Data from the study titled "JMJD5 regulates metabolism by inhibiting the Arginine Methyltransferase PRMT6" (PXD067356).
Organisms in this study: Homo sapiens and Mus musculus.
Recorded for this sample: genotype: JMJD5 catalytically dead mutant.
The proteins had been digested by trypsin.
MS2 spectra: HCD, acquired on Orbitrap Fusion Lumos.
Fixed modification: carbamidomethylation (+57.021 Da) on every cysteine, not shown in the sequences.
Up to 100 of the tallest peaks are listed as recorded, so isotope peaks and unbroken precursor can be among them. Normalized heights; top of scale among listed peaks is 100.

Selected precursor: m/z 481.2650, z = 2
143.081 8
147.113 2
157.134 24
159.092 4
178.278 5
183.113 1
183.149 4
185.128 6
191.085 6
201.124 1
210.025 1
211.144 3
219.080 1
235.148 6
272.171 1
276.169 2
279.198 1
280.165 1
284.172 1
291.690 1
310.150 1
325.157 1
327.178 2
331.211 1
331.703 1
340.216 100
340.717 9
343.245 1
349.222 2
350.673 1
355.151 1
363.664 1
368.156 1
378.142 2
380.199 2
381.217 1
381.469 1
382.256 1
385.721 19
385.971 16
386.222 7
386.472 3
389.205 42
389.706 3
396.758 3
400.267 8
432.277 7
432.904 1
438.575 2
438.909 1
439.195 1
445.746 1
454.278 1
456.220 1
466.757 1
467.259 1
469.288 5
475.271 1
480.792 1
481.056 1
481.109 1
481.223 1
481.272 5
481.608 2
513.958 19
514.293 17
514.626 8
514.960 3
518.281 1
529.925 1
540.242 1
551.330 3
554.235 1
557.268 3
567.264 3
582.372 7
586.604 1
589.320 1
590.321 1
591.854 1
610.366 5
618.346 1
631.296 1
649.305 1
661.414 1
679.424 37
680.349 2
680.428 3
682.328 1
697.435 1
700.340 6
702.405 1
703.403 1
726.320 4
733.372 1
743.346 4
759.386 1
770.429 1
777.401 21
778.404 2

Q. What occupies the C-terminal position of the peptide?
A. It is lysine (K).

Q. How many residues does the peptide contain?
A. Peptide length = 8 residues.

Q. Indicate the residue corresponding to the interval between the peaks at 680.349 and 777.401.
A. Between the peaks lies a gap of 97.052, matching proline (P), for which the residue mass is 97.053.

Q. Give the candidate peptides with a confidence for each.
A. {"ALPLS[Phospho]PRK": 0.99}

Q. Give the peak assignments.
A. y1 (147.113), a2 (157.134), int LP-CO (183.149), b2 (185.128), int LP (211.144), y4-H3PO4²⁺ (235.148), y5-H3PO4²⁺ (291.690), y6-H3PO4²⁺ (340.216), y6-H3PO4²⁺ 13C (340.717), int PLS[Phospho] (378.142), y6-H2O²⁺ (380.199), y3-H2O (382.256), y6²⁺ (389.205), y6²⁺ 13C (389.706), y7-H3PO4²⁺ (396.758), y3 (400.267), p-H3PO4²⁺ (432.277), y7²⁺ (445.746), y4-H3PO4 (469.288), y4 (567.264), y5-H3PO4 (582.372), int PLS[Phospho]PR (631.296), y6-H3PO4 (679.424), y5 (680.349), y6-H3PO4 13C (680.428), y6-H2O (759.386), y6 (777.401), y6 13C (778.404)

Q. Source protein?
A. Cell division control protein 6 homolog (CDC6, Q99741, Homo sapiens), residues 50 to 57.

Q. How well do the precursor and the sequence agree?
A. The calculated m/z comes out at 481.2652, for an error of -0.3 ppm.

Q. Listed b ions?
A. b2.

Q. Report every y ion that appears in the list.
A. y1, y3, y4, y5, y6 and y7.